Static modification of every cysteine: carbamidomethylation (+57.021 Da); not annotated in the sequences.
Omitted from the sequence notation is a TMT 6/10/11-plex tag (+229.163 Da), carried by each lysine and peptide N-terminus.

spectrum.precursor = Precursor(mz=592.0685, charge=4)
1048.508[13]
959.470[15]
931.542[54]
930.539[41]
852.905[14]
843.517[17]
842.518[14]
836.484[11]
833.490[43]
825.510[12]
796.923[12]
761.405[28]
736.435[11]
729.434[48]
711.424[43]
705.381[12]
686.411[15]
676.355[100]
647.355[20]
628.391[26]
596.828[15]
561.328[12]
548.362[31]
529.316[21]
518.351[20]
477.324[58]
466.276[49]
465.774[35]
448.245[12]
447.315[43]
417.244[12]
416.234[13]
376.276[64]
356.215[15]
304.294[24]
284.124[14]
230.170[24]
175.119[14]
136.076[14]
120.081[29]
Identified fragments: 376.276 (y1) | 447.315 (y2) | 548.362 (y3) | 596.828 (y9(2+)) | 647.355 (y10(2+)) | 761.405 (y12(2+)) | 796.923 (y13(2+)) | 448.245 (b2) | 561.328 (b3) | 676.355 (b4) | 959.470 (b7) | 852.905 (b14(2+)) | 284.124 (internal DPA) | 230.170 (intact tag)
Suggested sequence: MSLDPADLTHDISGLTAK and a sodium ion in place of a proton (+21.982 Da), position not fixed by the fragments, probability 0.90

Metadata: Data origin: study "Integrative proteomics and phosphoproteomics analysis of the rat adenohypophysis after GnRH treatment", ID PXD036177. Sample species: Rattus norvegicus. Recorded for this sample: material: adenohypophysis; multiplexed conditions: negative control and GnRH (gonadorelin) treated. The peptides result from digestion with trypsin. These are HCD spectra acquired on Q Exactive HF.